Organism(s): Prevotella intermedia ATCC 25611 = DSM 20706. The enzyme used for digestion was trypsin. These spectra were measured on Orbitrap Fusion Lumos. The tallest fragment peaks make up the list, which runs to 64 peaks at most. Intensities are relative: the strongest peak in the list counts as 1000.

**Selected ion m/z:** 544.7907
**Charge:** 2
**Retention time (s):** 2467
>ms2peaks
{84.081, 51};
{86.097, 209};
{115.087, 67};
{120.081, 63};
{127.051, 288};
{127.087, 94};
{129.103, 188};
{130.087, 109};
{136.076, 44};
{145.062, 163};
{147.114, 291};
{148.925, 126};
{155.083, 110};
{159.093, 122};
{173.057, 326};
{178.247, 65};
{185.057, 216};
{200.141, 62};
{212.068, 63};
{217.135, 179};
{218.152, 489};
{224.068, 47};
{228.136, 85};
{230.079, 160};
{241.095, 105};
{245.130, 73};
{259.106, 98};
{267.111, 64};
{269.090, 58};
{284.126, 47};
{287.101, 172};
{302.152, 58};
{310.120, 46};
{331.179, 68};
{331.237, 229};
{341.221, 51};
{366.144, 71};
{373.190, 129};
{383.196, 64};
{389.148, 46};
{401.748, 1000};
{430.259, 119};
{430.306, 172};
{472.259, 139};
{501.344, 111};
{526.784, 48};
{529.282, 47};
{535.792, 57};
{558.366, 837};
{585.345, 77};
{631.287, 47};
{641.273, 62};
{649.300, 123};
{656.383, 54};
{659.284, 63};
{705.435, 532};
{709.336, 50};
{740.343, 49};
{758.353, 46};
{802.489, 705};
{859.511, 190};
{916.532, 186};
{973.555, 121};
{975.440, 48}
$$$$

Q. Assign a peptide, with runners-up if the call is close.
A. N[Deamidated]GGGPFGAVIAK
Confidence in the match: 0.99
Alternative assignments: none found

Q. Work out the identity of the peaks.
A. y8 2+ = 401.748 | y6 = 558.366 | y8 = 802.489 | y7 = 705.435 | y2 = 218.152 | b2 = 173.057 | y1 = 147.114 | y3 = 331.237 | imm L/I = 86.097 | y9 = 859.511 | y1-H2O = 129.103 | y10 = 916.532 | int. PF-CO = 217.135 | b4 = 287.101 | y4 = 430.306 | a2 = 145.062 | b3 = 230.079 | int. PFGAV = 472.259 | int. PFGA = 373.190 | y11 = 973.555 | y9 2+ = 430.259 | y5 = 501.344 | int. GP = 155.083 | y1-NH3 = 130.087 | a4 = 259.106 | int. GP-CO = 127.087 | int. GAV = 228.136 | int. PFGAVI = 585.345 | int. PF = 245.130 | b5-H2O = 366.144 | imm F = 120.081 | b8 = 659.284 | b3-H2O = 212.068 | b8-H2O = 641.273 | y2-H2O = 200.141 | b4-H2O = 269.090 | int. GPF = 302.152 | p-H2O 2+ = 535.792 | imm K-NH3 = 84.081 | int. GAVI = 341.221 | b9-H2O = 740.343 | a8 = 631.287 | b9 = 758.353

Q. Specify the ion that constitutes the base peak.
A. The signal at m/z 401.748 corresponds to y8 2+, namely the last 8 residues (PFGAVIAK), charge 2+.

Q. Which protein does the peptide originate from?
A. Nucleoside deaminase (CTM59_01760, A0A246ETK9), residues 20 to 31; it is shared, with other genes numbering 8.

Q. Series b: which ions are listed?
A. b2, b3, b4, b8 and b9.

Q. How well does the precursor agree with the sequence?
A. Referenced to the computed m/z of 544.7904, the error is +0.6 ppm.